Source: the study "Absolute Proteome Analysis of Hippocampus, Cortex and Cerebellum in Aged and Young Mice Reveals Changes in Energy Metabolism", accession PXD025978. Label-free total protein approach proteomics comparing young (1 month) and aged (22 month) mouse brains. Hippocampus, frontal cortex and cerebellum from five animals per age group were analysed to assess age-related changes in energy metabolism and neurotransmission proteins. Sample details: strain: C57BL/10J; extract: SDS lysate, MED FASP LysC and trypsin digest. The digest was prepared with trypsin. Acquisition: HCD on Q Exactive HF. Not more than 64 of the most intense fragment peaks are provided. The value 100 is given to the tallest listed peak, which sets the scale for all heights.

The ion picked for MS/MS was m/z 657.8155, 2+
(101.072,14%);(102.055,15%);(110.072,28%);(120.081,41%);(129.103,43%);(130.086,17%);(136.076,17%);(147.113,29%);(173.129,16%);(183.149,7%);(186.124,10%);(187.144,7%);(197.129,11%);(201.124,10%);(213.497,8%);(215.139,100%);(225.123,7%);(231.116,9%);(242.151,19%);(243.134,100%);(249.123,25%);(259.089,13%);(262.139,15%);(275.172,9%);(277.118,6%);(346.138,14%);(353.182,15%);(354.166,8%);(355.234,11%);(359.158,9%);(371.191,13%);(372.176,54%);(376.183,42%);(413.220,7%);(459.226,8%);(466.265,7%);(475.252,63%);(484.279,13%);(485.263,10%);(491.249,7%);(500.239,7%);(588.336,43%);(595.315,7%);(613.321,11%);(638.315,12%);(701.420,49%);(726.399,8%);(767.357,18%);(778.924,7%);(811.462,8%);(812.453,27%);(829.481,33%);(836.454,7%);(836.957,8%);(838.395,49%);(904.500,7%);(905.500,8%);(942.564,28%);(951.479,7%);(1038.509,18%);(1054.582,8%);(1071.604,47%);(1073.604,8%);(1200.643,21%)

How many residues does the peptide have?
It has 12 residues.

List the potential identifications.
EFSIAEFSEGAK
Confidence: secure

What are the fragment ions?
838.395  y8
129.103  y1-H2O
120.081  F immonium
147.113  y1
249.123  a2
1038.509  y10
767.357  y7
130.086  y1-NH3
102.055  a1
346.138  b3-H2O
638.315  y6
201.124  y2-NH3
275.172  y3
459.226  b4-H2O
491.249  y5
951.479  y9
277.118  b2
Another precursor seems to contribute: IEELQLIVNDK (2+, m/z 657.37): b2 243.134, y2 262.139, b3 372.176, y3 376.183, y4 475.252, b4 485.263, y5 588.336, b5 613.321, y6 701.420, b6 726.399, y7 829.481, y8 942.564, y9 1071.604, y10 1200.643